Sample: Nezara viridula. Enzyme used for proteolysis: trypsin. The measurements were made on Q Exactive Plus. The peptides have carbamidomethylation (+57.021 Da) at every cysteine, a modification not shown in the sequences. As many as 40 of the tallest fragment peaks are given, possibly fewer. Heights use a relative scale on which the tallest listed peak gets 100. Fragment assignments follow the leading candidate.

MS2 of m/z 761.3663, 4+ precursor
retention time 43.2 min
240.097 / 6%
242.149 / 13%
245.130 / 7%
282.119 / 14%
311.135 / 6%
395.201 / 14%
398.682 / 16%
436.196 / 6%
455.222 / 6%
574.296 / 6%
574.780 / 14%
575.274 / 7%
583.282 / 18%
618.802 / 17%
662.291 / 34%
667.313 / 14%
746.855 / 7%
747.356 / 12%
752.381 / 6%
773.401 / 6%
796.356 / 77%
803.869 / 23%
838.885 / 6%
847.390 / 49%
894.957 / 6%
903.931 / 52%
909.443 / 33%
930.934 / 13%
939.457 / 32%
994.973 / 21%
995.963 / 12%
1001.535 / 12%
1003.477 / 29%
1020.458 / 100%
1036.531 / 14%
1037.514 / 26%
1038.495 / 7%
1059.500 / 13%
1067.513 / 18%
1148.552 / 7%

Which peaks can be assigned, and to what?
  436.196 y3 +TCR
  662.291 y5 +PE
  1020.458 y8 +PFN
  1148.552 y9 +K
  574.780 y9^2
  746.855 y12^2 +GTW
  803.869 y13^2 +N
  847.390 y14^2 +S
  903.931 y15^2 +L
  939.457 y16^2 +A
  1003.477 y17^2 +Q
  1067.513 y18^2 +Q
  282.119 b3 +SGH
  395.201 b4 +I
  667.313 b7 +SAN
  796.356 b8 +E
  398.682 b8^2
  909.443 b9 +L
  455.222 b9^2
  1037.514 b10 +Q
  583.282 b11^2 +Q
  618.802 b12^2 +A
  838.885 y14-NH3^2
  930.934 y16-NH3^2
  994.973 y17-NH3^2
  242.149 int LQ
  245.130 int PF
  747.356 y12^2 13C

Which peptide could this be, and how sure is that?
SGHISANELQQALSNGTWKPFNPETCR
Probability correct: 99%
Other contenders: n/a

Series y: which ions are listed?
y3, y5, y8, y9, y12, y13, y14, y15, y16, y17 and y18.

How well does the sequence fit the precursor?
Error -1.7 ppm vs. calculated m/z 761.3676.

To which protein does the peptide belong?
EF-hand domain-containing protein (NEZAVI_LOCUS8788, A0A9P0MNU4), residues 25 to 51.